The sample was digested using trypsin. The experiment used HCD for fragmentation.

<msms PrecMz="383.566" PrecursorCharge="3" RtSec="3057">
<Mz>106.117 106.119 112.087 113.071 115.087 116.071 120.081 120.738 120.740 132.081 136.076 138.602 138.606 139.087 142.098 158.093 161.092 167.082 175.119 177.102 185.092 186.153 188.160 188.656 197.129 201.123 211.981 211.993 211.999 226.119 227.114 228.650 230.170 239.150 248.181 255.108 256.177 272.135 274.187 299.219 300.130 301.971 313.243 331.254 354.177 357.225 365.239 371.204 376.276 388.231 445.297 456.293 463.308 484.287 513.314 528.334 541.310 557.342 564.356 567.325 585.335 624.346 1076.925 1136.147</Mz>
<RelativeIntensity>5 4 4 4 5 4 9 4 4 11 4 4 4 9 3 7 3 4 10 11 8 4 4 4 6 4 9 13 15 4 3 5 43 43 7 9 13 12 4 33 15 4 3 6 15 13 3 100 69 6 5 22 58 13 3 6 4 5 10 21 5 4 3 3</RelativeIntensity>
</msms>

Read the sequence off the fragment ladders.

A precursor at m/z 383.566 with charge 3+ means a neutral mass of 1147.676 Da.

y series (read from the C-terminus; start 19.018, water plus a proton):
y1 376.276: +357.258 = K(+229.16)
y2 463.308: +87.032 = S
y3 564.356: +101.048 = T
Subtracting the last y ion from MH+: 584.33 = a gap that this step does not resolve

b ladder from the N-terminus, baseline proton = 1.007:
b2 256.177: +255.170 = a gap that could be R + V
b3 371.204: +115.027 = D
b4 484.287: +113.083 = L/I
b5 585.335: +101.048 = T
Gap between the last b ion and the whole peptide (MH+, less water): 545.34 = a gap that this step does not resolve

Putting the steps together: [255.170 Da]DLTTSK[TMT6plex]. This is not a full sequence. L is written for L/I.

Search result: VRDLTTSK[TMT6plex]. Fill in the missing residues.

VR accounts for the 255.170 gap (calc. 255.170).
Total: 1147.676 Da calculated, 1147.676 Da from the precursor.

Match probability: 99%
Annotated peaks: 112.087 (R-17 immonium); 120.081 (b2-17^2); 177.102 (b3-18^2); 230.170 (whole tag); 239.150 (b2-17); 256.177 (b2); 272.135 (RD internal); 354.177 (b3-17); 371.204 (b3); 376.276 (y1); 445.297 (y2-18); 456.293 (a4); 463.308 (y2); 484.287 (b4); 557.342 (a5); 564.356 (y3); 567.325 (b5-18); 585.335 (b5)